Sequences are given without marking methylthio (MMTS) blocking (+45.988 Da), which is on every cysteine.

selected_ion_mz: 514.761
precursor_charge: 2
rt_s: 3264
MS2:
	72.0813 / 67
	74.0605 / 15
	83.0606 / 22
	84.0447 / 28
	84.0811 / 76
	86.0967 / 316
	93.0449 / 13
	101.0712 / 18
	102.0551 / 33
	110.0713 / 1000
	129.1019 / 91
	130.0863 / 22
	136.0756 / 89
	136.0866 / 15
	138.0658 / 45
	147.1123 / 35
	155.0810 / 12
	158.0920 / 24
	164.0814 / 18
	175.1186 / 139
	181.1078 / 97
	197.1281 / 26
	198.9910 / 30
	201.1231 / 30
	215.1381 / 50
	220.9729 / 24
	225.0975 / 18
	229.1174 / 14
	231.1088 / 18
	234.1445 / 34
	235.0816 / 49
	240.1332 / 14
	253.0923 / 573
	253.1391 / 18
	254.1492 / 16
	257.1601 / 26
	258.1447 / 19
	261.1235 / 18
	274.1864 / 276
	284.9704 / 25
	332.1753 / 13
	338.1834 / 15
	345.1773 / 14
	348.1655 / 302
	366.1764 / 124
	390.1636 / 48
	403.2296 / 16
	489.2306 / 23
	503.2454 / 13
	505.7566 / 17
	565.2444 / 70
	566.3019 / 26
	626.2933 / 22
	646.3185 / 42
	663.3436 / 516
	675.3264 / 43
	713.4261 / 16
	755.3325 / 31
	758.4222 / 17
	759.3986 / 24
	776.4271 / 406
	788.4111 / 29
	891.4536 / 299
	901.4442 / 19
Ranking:
1. HDLPYEVR 0.99
PTMs: none | Formula: C46H69N13O14 | Theoretical neutral mass: 1027.5087 Da | Intensity explained: 83% | Bonds covered: 6 of 7 | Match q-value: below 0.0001 | Source protein: Vitamin H transporter (VHT1, P53241) | Protein positions: 68-75 | Taxon: Saccharomyces cerevisiae | Measured neutral mass: 1027.507 Da | Residues the ladder does not order: P4-Y5
Peak assignments:
72.0813  imm. V
84.0447  imm. E-H2O
86.0967  imm. L/I
102.0551  imm. E
110.0713  imm. H
136.0756  imm. Y
158.0920  y1-NH3
175.1186  y1
201.1231  internal DL-CO
225.0975  a2
229.1174  internal DL
235.0816  b2-H2O
253.0923  b2
257.1601  y2-NH3
261.1235  internal PY
274.1864  y2
332.1753  y5 2+
338.1834  a3
348.1655  b3-H2O
366.1764  b3
390.1636  internal PYE
403.2296  y3
489.2306  internal DLPY
503.2454  internal LPYE
505.7566  parent-H2O 2+
626.2933  b5
646.3185  y5-NH3
663.3436  y5
755.3325  b6
758.4222  y6-H2O
759.3986  y6-NH3
776.4271  y6
891.4536  y7

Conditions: The sample was taken from Saccharomyces cerevisiae. Conditions of this sample: material: whole cell lysate, affinity pulldown eluate; medium: YPD; time: mid-exponential phase. Digestion enzyme: trypsin. Acquired on Q Exactive.